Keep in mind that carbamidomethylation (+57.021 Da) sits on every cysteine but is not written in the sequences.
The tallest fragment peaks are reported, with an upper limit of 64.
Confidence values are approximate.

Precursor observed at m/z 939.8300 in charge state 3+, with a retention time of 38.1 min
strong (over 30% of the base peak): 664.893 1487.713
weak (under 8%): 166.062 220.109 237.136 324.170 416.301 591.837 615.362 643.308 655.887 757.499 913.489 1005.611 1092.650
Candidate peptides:
  EWKRTGCFPVPMVHSTFLIDLRK - good, 90%
Formula: C129H201N35O32S2
Bond coverage: 6 of 22
Neutral mass: 2816.468 Da
Residues the ladder does not order: E1-M12, T16-F17, L18-D20, L21-K23
Identified fragments:
664.893	y11(2+)
237.136	internal-VH
1092.650	y9
655.887	y11-H2O(2+)
416.301	y3
615.362	y10(2+)
324.170	internal-VHS
757.499	y6
1005.611	y8

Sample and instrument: Sample from Homo sapiens. The protease used was trypsin. Peptides were fragmented with HCD.